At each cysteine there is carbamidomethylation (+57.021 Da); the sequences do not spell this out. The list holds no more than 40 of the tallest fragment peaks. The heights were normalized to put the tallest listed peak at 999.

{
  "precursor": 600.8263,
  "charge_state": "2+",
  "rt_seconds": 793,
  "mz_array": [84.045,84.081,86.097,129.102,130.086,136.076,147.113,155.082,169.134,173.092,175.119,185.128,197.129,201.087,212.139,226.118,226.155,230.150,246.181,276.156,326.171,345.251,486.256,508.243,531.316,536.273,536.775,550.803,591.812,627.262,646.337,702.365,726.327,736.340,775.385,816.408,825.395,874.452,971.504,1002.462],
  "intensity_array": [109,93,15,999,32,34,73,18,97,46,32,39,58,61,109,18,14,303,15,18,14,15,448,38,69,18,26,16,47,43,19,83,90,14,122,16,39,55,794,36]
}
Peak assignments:
imm(E-H2O) 84.05
imm(K-NH3) 84.08
y1-H2O 129.10
y1-NH3 130.09
y1 147.11
internal-PV-CO 169.13
internal-PV 197.13
b2-H2O 212.14
internal-KP 226.16
b2 230.15
y2 246.18
internal-PVE 326.17
y3 345.25
y9²⁺ 486.26
y5 531.32
internal-PVEDGE 627.26
y6 646.34
y7 775.39
y8 874.45
y9 971.50
Candidates: {"TKPVEDGEVVK": "secure"}
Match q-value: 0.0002; Protein: SRP54-type proteins GTP-binding domain-containing protein (NEZAVI_LOCUS11677, A0A9P0HJP5); Taxon: Nezara viridula; Measured neutral mass: 1199.638 Da; Order not fixed by the main ion series: T1-K2, G7-E8

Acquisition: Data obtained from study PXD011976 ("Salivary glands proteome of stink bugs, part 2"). The sample was prepared from Nezara viridula. Recorded for this sample: material: salivary glands; sex and stage: mature female; extract: soluble protein extract, trypsin digest. Peptides were produced with trypsin as the protease. Acquired on Q Exactive Plus.